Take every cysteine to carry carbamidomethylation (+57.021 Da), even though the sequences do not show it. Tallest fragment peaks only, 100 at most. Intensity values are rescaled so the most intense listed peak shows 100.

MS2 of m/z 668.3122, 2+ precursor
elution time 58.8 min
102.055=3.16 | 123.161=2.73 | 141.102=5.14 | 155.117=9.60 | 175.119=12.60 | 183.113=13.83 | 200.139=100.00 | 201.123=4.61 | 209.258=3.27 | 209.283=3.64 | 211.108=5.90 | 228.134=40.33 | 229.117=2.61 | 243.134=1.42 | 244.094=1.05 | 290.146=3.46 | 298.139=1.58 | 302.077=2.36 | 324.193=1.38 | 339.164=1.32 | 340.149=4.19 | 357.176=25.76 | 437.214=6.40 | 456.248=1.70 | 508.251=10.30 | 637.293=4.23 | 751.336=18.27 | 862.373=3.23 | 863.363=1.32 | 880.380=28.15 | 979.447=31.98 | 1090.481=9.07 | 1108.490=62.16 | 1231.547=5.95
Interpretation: NIEVENEAFDR
Posterior probability: 0.99
Mods: none; Molecular formula: C56H86N16O22; Theoretical neutral mass: 1334.6103 Da; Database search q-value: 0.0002; Measured neutral mass: 1334.610 Da; Residues the ladder does not order: N1-I2
Fragment assignments: 175.119 [y1], 290.146 [y2], 437.214 [y3], 508.251 [y4], 637.293 [y5], 751.336 [y6], 880.380 [y7], 979.447 [y8], 1108.490 [y9], 228.134 [b2], 357.176 [b3], 456.248 [b4], 862.373 [y7-H2O], 1090.481 [y9-H2O], 211.108 [b2-NH3], 339.164 [b3-H2O], 340.149 [b3-NH3], 200.139 [a2], 201.123 [int EV-CO], 229.117 [int EV], 243.134 [int IE], 244.094 [int EN], 102.055 [Imm-E]

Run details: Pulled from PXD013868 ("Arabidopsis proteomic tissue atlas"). The sample under study is from Arabidopsis thaliana. Sample conditions: strain: Columbia-0; genotype: wild type. Protease used: trypsin. The fragmentation method was HCD, and the measurements were made on Q Exactive HF.